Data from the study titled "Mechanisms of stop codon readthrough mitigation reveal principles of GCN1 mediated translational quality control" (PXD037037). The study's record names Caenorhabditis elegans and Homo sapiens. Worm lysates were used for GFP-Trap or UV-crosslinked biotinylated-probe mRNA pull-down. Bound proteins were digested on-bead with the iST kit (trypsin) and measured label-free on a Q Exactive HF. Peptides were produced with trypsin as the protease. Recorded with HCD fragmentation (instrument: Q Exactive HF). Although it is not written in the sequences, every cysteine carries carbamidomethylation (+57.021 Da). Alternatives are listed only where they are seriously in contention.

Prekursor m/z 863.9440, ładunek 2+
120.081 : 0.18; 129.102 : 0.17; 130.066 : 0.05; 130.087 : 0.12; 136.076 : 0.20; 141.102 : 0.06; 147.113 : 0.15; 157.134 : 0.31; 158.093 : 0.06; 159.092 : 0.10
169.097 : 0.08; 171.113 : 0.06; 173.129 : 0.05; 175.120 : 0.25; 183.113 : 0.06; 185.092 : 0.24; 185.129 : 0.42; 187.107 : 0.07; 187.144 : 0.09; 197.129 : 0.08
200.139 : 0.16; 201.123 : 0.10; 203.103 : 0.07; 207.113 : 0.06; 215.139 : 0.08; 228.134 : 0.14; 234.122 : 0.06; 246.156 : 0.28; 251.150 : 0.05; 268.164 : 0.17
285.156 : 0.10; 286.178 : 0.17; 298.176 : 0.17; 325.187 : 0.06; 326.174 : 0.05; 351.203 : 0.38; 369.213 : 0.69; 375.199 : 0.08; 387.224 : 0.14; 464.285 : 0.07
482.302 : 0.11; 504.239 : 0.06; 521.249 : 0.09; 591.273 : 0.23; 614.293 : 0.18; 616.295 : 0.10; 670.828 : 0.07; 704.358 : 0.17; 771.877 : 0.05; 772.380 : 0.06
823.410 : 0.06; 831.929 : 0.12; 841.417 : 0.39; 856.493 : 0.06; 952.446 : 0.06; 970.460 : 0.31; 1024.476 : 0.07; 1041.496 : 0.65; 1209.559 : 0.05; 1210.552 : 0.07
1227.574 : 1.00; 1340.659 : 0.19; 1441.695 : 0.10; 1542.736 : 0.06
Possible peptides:
#1 ALTTIWAEHLSEEAR (0.99)
Modified residues: none
Theoretical neutral mass: 1725.8686 Da
Matched intensity: 73%
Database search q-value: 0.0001
Protein match: Large ribosomal subunit protein uL3 (rpl-3, P50880)
Location: 101-115
Species: Caenorhabditis elegans
Observed mass: 1725.873 Da
Stretches of unproven order: A1-L2
Fragment matches:
ion	m/z
y10	1227.574
b4-H2O	369.213
y9	1041.496
b2	185.129
y7	841.417
a2	157.134
y8	970.460
y2	246.156
y1	175.120
internal-TT-H2O	185.092
y5	591.273
y11	1340.659
y10++	614.293
y6	704.358
b3-H2O	268.164
b3	286.178
b4	387.224
b5-H2O	482.302
y12	1441.695
internal-LS	201.123
imm(W)	159.092
y9++	521.249
internal-LT-CO	187.144
internal-LT-H2O	197.129
y3	375.199
internal-LT	215.139
y10-NH3	1210.552
y9-NH3	1024.476
y11++	670.828
internal-TT	203.103
y8-H2O	952.446
y13++ isotope	772.380
internal-LS-H2O	183.113
y4	504.239
y7-H2O	823.410
y1-NH3	158.093
y10-H2O	1209.559
internal-LS-CO	173.129
internal-HL	251.150
y13++	771.877